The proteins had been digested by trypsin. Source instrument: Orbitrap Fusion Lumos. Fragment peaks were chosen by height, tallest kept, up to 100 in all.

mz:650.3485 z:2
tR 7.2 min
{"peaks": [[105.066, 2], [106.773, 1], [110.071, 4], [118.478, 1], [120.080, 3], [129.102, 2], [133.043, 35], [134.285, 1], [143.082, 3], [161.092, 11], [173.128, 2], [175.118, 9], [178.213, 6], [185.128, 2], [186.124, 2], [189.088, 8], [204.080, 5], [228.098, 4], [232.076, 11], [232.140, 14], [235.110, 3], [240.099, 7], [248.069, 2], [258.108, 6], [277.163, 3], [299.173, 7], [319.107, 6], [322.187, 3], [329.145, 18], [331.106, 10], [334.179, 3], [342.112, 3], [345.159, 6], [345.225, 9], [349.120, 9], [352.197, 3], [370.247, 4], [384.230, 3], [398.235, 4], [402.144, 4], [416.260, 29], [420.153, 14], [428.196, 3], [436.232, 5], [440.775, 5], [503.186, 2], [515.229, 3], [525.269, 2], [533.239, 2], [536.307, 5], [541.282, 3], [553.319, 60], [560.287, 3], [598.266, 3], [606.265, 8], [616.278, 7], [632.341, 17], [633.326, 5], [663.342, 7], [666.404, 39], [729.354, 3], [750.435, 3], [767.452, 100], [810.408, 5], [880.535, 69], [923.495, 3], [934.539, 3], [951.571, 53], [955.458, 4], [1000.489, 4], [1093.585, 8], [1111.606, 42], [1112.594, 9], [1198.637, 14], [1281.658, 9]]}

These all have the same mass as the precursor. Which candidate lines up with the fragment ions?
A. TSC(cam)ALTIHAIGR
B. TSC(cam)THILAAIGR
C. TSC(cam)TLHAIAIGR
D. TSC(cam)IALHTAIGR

A, sequence TSC(cam)ALTIHAIGR. Matches (b and y ions) = 18 for A, 10 for B, 10 for C and 13 for D.

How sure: 99%
Peak annotations: 110.071 = imm H, 133.043 = imm C(cam), 161.092 = a2, 175.118 = y1, 185.128 = internal-AL, 189.088 = b2, 204.080 = internal-C(cam)A-CO, 232.076 = internal-C(cam)A, 232.140 = y2, 248.069 = internal-SC(cam), 319.107 = internal-SC(cam)A, 322.187 = internal-IHA, 331.106 = b3-H2O, 345.159 = internal-C(cam)AL, 345.225 = y3, 349.120 = b3, 352.197 = internal-TIH, 384.230 = y7^2, 402.144 = b4-H2O, 416.260 = y4, 420.153 = b4, 440.775 = y8^2, 515.229 = b5-H2O, 533.239 = b5, 553.319 = y5, 616.278 = b6-H2O, 666.404 = y6, 729.354 = b7-H2O, 750.435 = y7-NH3, 767.452 = y7, 880.535 = y8, 934.539 = y9-NH3, 951.571 = y9, 955.458 = b9, 1093.585 = y10-H2O, 1111.606 = y10, 1198.637 = y11